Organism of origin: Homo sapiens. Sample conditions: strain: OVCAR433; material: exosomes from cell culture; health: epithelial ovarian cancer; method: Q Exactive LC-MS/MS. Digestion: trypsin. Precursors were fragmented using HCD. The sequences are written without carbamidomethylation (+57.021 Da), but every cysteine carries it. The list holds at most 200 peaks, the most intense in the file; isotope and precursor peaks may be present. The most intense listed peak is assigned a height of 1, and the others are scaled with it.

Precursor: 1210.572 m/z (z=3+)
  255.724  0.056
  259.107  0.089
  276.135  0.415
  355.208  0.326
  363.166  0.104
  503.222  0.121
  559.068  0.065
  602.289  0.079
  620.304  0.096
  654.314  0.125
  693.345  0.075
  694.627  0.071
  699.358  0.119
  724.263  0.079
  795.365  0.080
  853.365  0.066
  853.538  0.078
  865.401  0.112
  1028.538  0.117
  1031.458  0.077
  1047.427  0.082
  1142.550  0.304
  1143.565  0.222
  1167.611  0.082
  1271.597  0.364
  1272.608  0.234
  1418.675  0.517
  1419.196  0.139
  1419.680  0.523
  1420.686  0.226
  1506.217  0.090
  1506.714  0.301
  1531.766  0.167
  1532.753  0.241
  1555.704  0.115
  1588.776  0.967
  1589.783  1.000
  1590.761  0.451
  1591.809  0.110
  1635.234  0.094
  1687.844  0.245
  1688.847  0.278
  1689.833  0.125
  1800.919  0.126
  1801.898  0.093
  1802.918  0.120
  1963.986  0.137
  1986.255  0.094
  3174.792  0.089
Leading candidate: [+43.0058]-FQSSAVMALQEACEAYLVGLFEDTNLCAIHAK
Estimated probability: 90%
Modifications: carbamylation on the N-terminus | Chemical formula: C158H245N41O51S3 | Calculated mass: 3628.7000 Da | Explained intensity: 57% | Bond coverage: 11 of 31 | Measured neutral mass: 3628.694 Da
Labelled peaks: 1589.783 (y14 isotope) | 1588.776 (y14) | 1419.680 (y12 isotope) | 1418.675 (y12) | 1271.597 (y11) | 355.208 (y3) | 1142.550 (y10) | 1688.847 (y15 isotope) | 1687.844 (y15) | 1272.608 (y11 isotope) | 1420.686 (y12 2nd isotope) | 1531.766 (y13) | 1963.986 (y17) | 1800.919 (y16) | 699.358 (y6) | 865.401 (b8)